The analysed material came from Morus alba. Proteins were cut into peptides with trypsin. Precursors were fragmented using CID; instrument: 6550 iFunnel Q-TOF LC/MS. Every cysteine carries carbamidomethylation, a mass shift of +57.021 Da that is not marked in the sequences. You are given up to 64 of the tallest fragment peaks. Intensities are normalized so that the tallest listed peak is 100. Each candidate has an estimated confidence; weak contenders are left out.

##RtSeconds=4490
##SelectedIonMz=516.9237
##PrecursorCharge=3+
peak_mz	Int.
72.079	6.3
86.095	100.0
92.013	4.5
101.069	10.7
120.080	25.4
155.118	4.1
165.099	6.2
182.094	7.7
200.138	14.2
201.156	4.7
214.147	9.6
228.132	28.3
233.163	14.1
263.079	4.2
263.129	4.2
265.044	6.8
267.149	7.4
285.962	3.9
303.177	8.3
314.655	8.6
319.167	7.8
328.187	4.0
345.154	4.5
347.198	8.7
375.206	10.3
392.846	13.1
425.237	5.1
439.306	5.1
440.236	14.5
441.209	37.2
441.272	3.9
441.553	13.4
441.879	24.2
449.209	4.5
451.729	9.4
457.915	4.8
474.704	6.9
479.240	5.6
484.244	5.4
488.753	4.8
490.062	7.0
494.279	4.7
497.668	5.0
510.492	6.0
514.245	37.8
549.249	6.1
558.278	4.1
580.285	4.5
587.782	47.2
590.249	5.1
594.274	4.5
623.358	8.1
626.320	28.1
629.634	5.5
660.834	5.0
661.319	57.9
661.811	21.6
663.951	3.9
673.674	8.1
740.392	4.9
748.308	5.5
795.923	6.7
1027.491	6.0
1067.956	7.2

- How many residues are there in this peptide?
  13 residues long.

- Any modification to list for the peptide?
  No, none.

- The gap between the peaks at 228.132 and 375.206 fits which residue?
  Spacing 147.074 -> phenylalanine (F), residue mass 147.068.

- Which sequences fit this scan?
  GGIFFCQIWHAGR - 0.99

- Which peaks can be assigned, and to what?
  86.095,imm. L/I
120.080,imm. F
200.138,a3
228.132,b3
303.177,y3
375.206,b4
440.236,y4
514.245,y8++
549.249,int(FCQI)
587.782,y9++
626.320,y5
661.319,y10++
1027.491,y8

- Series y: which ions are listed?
  y3, y4, y5, y8, y9 and y10.

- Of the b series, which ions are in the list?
  b3 and b4.

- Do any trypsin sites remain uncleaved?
  Zero missed sites.

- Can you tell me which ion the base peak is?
  m/z 86.095, ion imm. L/I, the immonium ion of leucine or isoleucine.